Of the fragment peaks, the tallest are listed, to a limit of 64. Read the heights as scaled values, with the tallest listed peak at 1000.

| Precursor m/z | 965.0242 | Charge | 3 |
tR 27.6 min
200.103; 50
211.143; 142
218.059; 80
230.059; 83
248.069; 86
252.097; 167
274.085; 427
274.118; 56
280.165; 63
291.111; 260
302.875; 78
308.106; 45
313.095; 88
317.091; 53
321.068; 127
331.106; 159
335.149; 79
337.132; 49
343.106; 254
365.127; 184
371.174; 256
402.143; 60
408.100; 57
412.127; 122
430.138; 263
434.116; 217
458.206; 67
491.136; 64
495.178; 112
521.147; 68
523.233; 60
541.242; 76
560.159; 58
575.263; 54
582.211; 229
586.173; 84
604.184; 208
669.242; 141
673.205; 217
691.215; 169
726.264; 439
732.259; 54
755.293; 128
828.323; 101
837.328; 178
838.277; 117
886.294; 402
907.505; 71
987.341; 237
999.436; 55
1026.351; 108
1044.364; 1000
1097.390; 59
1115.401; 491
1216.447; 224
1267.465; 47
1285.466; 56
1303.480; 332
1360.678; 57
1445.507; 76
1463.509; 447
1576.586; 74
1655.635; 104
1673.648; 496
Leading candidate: [+42.0106]-AC[+57.0215]C[+57.0215]STSFC[+57.0215]GFPIC[+57.0215]STAGTC[+57.0215]GSSC[+57.0215]C[+57.0215]R
Confidence: 0.99
Precursor mass error: -0.5 ppm
Explained intensity: 74%
Stretches of unproven order: A1-C2, T5-F10, C24-R25
What each peak is: internal PI at 211.143, internal C[+57.0215]G at 218.059, internal C[+57.0215]S-H2O at 230.059, internal C[+57.0215]S at 248.069, b2 at 274.085, internal FC[+57.0215] at 308.106, internal C[+57.0215]C[+57.0215] at 321.068, y2 at 335.149, internal FC[+57.0215]G at 365.127, internal PIC[+57.0215] at 371.174, internal C[+57.0215]C[+57.0215]S at 408.100, b3 at 434.116, internal PIC[+57.0215]S at 458.206, y3 at 495.178, b4 at 521.147, y4 at 582.211, b5-H2O at 604.184, y5 at 669.242, b6-H2O at 691.215, y6 at 726.264, y13++ at 732.259, y15-H2O++ at 828.323, y15++ at 837.328, b7-H2O at 838.277, y7 at 886.294, y8 at 987.341, y9-H2O at 1026.351, y9 at 1044.364, y10-H2O at 1097.390, y10 at 1115.401, y11 at 1216.447, y12-H2O at 1285.466, y12 at 1303.480, y13-H2O at 1445.507, y13 at 1463.509, y14 at 1576.586, y15-H2O at 1655.635, y15 at 1673.648

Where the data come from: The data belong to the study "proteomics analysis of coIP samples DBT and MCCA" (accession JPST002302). This one is from Mus musculus. The peptides result from digestion with trypsin. Mass spectrometer Q Exactive, fragmentation HCD.